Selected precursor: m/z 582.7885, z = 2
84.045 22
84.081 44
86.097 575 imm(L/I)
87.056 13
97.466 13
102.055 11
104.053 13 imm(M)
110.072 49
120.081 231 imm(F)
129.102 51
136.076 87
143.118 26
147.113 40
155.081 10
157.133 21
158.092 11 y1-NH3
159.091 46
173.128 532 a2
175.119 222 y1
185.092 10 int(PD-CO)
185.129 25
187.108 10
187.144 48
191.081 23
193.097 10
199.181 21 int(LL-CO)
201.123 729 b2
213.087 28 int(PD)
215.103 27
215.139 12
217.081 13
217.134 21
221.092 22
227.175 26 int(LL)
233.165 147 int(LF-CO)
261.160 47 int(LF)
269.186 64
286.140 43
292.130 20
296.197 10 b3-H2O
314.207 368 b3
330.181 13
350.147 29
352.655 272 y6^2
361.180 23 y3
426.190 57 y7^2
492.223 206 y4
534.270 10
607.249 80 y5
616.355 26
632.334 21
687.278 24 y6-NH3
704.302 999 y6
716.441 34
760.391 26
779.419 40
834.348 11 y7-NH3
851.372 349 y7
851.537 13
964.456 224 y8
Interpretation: SLLFPDMADR, 50%; SILFPDMADR, 50%

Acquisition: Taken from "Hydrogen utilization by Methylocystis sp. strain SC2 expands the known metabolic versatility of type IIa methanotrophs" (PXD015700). The sample was sourced from Methylocystis hydrogenophila. Recorded for this sample: strain: SC2; material: cells. Proteolytic enzyme: trypsin. For these measurements the instrument was Q Exactive.